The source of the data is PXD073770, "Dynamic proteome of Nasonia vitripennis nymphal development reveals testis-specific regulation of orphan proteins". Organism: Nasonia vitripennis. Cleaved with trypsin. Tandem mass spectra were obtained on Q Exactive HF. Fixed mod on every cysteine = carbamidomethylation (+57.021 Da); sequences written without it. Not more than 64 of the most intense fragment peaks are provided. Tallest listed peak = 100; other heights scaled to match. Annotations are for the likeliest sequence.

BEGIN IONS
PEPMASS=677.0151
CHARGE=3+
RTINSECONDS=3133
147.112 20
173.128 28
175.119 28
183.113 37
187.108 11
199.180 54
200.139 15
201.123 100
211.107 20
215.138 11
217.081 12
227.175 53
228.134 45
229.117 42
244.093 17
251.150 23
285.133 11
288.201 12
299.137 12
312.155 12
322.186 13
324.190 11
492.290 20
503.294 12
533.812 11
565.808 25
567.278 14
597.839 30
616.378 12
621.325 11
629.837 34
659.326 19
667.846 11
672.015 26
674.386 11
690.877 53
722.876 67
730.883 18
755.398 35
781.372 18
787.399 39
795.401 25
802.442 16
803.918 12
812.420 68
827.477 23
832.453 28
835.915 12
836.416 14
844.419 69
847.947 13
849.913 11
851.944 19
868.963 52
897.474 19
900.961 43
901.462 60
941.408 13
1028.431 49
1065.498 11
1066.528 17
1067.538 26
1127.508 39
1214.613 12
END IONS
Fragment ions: 175.12 (y1 +R), 827.48 (y7), 492.29 (y8++ +R), 565.81 (y9++ +M(+15.99)), 629.84 (y10++ +Q), 722.88 (y11++ +W), 787.40 (y12++ +E), 844.42 (y13++ +N), 900.96 (y14++ +L), 229.12 (b2 +EV), 533.81 (y9-CH4SO++), 597.84 (y10-CH4SO++), 621.33 (y10-NH3++), 690.88 (y11-CH4SO++), 755.40 (y12-CH4SO++), 812.42 (y13-CH4SO++), 868.96 (y14-CH4SO++), 211.11 (b2-H2O), 324.19 (b3-H2O), 567.28 (b5-H2O), 201.12 (a2), 901.46 (y14++ iso1)
Leading candidate: EVLNEWQM(+15.99)RPQQLVSR, 99%
Explained intensity: 50%; Source protein: Nucleoside phosphorylase domain-containing protein (100123316, A0A7M7IZJ1); Taxon: Nasonia vitripennis; Precursor neutral mass: 2028.023 Da
Probable second peptide in the scan: LLVSCSSDMTIK, 2+, precursor 677.34. Ions: 147.11 (y1), 227.18 (b2), 781.37 (y7), 941.41 (y8), 1028.43 (y9), 1127.51 (y10)